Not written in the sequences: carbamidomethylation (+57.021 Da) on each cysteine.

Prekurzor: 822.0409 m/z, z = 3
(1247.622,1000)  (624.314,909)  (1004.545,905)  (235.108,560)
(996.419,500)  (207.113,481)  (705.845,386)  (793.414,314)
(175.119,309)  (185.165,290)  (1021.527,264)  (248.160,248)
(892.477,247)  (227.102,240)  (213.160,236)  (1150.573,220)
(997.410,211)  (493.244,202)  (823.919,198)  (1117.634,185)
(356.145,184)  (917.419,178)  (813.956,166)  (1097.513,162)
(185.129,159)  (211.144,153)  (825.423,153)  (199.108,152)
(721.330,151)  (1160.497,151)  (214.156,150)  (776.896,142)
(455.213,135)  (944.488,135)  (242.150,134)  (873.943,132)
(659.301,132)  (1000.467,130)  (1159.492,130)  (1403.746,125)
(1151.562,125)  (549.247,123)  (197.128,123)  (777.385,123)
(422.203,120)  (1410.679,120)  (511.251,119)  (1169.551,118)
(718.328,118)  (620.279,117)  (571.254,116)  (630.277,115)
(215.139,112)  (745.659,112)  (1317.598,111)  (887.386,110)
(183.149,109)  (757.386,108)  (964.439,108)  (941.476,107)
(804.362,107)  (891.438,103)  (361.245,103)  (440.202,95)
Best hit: LVSSPCCIVTSTYGW(+31.99)TANMER (0.40)
Fragment ions: 996.419 (y8); 175.119 (y1); 185.165 (a2); 213.160 (b2); 917.419 (b8); 721.330 (y6); 1160.497 (y9 isotope); 1159.492 (y9); 549.247 (y4); 620.279 (y5)

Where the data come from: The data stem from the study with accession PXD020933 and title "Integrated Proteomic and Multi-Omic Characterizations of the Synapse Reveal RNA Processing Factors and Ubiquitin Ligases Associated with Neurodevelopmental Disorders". Species listed for the study: Homo sapiens and Mus musculus. Experimental condition: strain: hiPSC-derived induced neurons; material: induced neurons; time: 3 weeks; extract: postsynaptic density fraction. The digest was prepared with trypsin. Fragmentation by HCD; spectra measured on Q Exactive.